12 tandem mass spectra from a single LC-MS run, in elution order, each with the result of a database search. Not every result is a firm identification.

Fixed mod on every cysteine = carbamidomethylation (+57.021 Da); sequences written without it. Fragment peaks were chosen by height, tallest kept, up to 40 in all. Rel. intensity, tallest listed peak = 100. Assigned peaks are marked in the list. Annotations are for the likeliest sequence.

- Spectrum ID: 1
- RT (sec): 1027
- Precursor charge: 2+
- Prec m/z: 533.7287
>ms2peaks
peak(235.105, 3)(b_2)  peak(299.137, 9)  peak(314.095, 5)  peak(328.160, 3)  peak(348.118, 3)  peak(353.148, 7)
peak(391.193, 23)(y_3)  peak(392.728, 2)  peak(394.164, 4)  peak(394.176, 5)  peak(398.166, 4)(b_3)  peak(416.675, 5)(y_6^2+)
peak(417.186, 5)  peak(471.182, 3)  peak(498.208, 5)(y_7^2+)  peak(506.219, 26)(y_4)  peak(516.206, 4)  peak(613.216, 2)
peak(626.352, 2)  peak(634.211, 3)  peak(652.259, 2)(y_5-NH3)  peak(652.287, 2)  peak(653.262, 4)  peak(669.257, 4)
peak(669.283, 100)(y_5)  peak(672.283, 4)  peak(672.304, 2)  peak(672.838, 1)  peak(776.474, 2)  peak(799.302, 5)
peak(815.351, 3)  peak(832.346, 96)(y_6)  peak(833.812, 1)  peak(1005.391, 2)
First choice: AYYYDSER (confidence 0.99)
Modifications: none
Theoretical neutral mass: 1065.4403 Da
Mass error: +2.3 ppm
Cleavages seen: 5 of 7

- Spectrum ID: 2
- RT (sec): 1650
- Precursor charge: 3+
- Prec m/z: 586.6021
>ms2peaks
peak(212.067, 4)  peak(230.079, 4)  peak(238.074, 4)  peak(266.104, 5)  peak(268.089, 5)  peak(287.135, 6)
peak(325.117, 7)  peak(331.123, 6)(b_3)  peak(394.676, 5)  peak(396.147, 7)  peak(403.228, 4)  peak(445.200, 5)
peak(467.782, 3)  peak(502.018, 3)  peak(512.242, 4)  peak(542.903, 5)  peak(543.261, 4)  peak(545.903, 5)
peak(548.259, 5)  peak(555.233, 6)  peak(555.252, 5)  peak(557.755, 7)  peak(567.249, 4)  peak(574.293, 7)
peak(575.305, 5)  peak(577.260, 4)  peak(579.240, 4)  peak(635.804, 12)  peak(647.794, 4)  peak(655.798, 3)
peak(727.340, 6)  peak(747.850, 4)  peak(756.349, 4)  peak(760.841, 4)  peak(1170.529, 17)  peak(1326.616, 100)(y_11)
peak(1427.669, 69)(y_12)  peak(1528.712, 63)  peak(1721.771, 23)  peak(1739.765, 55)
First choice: NESTGNNVNFELEYK (confidence 0.35) or anything else (confidence 0.65)

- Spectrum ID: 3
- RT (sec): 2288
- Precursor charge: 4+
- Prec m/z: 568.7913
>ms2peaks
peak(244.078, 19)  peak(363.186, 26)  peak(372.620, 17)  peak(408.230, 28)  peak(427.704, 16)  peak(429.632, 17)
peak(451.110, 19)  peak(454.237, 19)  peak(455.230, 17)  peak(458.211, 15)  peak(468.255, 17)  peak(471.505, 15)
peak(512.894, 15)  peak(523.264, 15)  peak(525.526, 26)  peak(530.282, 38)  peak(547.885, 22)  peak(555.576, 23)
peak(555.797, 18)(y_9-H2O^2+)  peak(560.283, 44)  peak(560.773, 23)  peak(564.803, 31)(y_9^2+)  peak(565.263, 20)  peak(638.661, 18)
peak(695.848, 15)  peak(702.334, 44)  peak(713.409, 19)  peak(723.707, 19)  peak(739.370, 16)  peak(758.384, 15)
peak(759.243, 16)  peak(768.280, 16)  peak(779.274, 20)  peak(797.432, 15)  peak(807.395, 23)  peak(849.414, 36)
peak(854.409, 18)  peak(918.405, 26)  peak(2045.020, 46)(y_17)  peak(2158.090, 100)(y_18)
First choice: NLDGRVEVTCPVYDHEIKK (confidence 0.60) or anything else (confidence 0.40)

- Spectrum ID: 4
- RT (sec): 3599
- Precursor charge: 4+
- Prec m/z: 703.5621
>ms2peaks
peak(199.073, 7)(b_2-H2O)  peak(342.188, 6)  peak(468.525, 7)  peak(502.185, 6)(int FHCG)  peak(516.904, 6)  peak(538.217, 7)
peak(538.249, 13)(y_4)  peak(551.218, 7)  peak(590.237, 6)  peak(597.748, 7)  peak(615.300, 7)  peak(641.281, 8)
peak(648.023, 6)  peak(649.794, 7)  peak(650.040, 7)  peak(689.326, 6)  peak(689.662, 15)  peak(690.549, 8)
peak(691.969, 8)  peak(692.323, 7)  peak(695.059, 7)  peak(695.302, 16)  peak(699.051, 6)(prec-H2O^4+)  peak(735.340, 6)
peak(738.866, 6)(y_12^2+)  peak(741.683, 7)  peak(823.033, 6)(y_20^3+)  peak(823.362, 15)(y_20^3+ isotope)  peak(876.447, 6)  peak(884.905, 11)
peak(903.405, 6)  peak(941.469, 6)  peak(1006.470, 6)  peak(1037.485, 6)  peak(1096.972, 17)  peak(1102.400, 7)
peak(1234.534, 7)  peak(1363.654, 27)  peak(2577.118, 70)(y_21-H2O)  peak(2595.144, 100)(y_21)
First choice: SEQSCFHCGLEIPKDEEINFDEK (confidence 0.60) or anything else (confidence 0.40)

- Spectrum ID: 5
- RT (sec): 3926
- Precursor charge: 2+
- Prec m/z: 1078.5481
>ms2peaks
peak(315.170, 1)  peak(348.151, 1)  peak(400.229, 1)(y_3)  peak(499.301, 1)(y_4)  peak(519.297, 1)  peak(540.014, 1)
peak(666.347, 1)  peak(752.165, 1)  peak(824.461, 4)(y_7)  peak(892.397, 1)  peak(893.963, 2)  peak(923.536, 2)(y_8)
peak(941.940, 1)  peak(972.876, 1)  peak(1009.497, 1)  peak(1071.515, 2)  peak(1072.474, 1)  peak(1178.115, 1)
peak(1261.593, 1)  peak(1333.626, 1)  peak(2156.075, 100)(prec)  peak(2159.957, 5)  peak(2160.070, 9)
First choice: AWDAGKFDNEVVPVEVPQR (confidence 0.60) or anything else (confidence 0.40)

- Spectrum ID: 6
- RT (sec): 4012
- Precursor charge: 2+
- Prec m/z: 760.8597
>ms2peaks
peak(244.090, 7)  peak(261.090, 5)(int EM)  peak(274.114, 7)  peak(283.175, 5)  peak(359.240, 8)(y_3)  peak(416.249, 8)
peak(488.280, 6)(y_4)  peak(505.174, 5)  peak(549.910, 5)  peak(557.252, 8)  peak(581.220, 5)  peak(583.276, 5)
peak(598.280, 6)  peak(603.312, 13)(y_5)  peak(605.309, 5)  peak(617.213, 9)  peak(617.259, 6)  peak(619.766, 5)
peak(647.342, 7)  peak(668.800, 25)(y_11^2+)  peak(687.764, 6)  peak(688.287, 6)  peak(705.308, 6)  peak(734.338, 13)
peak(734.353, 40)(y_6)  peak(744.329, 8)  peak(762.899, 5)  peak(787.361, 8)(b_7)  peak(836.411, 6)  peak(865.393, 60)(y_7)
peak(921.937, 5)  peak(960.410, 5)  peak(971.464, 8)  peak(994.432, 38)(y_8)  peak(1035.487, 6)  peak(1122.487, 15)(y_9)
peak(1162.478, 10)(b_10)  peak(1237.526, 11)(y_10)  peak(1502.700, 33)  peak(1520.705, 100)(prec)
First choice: LAVDQEMMDEIAR (confidence 0.99)
Modifications: none
Theoretical neutral mass: 1519.7011 Da
Mass error: +2.5 ppm
Cleavages seen: 9 of 12
Species: Flavobacterium johnsoniae

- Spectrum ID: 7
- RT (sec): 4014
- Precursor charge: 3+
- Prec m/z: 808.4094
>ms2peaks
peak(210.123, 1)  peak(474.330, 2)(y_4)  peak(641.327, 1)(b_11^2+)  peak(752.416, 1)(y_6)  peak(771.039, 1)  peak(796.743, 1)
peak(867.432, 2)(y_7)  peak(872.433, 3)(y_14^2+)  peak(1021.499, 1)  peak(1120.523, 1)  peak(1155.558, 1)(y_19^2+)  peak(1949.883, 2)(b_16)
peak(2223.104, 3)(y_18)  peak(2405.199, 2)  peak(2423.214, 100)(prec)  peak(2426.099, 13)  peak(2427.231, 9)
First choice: LSSTYKPNDKFQFDYDILTK (confidence 0.90)
Modifications: none
Theoretical neutral mass: 2422.2056 Da
Mass error: +0.3 ppm
Cleavages seen: 7 of 19
Species: Flavobacterium johnsoniae

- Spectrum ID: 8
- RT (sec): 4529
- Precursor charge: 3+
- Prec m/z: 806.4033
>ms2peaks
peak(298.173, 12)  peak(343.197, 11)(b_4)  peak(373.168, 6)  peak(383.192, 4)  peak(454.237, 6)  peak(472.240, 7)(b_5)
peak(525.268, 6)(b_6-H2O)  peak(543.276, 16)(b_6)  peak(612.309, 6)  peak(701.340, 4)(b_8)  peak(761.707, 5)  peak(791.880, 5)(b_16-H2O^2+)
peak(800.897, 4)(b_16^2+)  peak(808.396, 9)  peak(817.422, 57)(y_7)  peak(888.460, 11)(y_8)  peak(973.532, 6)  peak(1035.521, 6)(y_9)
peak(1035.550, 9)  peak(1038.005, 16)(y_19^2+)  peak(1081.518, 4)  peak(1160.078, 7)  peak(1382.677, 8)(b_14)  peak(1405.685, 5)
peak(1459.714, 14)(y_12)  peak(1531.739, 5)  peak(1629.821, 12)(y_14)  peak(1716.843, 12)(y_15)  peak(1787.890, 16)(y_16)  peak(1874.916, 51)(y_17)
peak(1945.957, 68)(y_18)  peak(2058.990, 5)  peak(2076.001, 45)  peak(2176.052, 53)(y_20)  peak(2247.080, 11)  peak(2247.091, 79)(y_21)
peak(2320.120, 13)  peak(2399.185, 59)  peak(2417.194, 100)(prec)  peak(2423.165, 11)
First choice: VAATEASASGIHWTFAPMVDISR (confidence 0.99)
Modifications: none
Theoretical neutral mass: 2416.1845 Da
Mass error: +1.5 ppm
Cleavages seen: 12 of 22
Species: Flavobacterium johnsoniae

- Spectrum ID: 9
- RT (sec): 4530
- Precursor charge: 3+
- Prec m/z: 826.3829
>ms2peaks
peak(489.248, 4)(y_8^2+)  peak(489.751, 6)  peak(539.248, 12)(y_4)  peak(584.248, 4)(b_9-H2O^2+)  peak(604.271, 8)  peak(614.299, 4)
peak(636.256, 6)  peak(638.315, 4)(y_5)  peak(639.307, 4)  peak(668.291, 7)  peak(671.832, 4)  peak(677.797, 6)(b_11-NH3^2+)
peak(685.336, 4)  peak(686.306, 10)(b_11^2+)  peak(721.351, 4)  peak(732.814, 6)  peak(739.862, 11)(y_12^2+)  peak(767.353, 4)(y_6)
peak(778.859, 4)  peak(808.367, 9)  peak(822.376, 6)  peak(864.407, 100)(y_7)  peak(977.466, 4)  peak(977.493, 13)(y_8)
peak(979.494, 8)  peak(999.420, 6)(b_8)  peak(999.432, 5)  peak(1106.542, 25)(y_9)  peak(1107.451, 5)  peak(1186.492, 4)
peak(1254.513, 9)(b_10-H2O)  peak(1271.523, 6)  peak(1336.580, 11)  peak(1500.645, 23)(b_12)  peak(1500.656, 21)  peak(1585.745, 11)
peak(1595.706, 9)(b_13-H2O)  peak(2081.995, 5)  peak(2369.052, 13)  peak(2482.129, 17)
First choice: EYKENMGFWSVELPEVDYNK (confidence 0.90)
Modifications: none
Theoretical neutral mass: 2476.1257 Da
Mass error: +0.5 ppm
Cleavages seen: 7 of 19

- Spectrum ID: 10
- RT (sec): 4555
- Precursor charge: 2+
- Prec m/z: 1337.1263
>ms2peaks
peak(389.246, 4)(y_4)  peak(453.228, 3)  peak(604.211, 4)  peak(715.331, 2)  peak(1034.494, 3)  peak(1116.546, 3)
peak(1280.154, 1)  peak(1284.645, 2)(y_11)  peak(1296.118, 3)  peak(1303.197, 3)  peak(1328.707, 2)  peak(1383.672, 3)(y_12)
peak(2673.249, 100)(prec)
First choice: LGDNADMAM(ox)IELVDFNELYNGGKK (confidence 0.30) or LGDNADM(ox)AMIELVDFNELYNGGKK (confidence 0.30) or anything else (confidence 0.40)
Same sequence; the site is what is uncertain.

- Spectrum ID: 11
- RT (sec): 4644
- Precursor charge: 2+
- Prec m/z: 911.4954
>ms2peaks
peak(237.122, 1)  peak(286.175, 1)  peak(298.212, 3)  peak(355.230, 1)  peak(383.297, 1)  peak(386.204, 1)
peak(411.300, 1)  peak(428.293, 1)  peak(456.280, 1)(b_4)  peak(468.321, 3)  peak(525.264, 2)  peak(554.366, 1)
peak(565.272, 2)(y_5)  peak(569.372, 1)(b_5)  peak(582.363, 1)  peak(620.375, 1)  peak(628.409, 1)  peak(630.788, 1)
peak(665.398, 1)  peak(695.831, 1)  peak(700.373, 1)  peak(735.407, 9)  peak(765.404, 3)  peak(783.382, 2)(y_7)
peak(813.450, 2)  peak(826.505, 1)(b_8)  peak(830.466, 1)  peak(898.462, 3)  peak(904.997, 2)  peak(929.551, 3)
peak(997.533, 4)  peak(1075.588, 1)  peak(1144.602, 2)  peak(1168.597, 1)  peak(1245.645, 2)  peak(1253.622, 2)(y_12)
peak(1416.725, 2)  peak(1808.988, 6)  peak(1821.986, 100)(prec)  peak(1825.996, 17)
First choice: KLDVLSGLNVAFGGEFR (confidence 0.90)
Modifications: none
Theoretical neutral mass: 1820.9785 Da
Mass error: -1.2 ppm
Cleavages seen: 5 of 16

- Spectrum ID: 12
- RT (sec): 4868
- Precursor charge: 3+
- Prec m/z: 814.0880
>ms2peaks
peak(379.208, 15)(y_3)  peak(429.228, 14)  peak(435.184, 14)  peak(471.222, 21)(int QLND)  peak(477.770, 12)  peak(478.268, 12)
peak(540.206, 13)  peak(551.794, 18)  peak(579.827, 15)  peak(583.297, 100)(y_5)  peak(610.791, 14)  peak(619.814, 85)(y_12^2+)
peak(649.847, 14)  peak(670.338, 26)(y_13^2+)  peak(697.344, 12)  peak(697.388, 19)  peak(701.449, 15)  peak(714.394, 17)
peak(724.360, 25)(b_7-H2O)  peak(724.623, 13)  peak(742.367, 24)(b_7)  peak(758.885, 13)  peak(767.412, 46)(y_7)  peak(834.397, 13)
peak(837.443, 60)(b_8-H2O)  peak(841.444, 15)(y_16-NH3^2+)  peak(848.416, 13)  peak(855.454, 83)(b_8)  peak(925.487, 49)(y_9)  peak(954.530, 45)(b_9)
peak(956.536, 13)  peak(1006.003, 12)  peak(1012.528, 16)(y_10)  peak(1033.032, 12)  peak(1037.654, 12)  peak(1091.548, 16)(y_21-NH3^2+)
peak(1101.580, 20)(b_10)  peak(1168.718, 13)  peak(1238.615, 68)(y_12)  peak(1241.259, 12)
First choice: LQLNDASLVFTPESSAALGFGFR (confidence 0.90)
Modifications: none
Theoretical neutral mass: 2439.2434 Da
Mass error: -0.5 ppm
Cleavages seen: 10 of 22
Species: Flavobacterium johnsoniae

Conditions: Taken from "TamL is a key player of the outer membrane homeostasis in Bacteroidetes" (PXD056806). Species of origin: Flavobacterium johnsoniae. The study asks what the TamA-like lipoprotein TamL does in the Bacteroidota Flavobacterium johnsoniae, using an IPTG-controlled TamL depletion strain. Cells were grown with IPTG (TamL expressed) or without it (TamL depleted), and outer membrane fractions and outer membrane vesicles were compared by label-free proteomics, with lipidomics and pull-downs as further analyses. Sample conditions: medium: CYE medium. The proteins underwent trypsin digestion. Analysis was carried out on timsTOF Pro.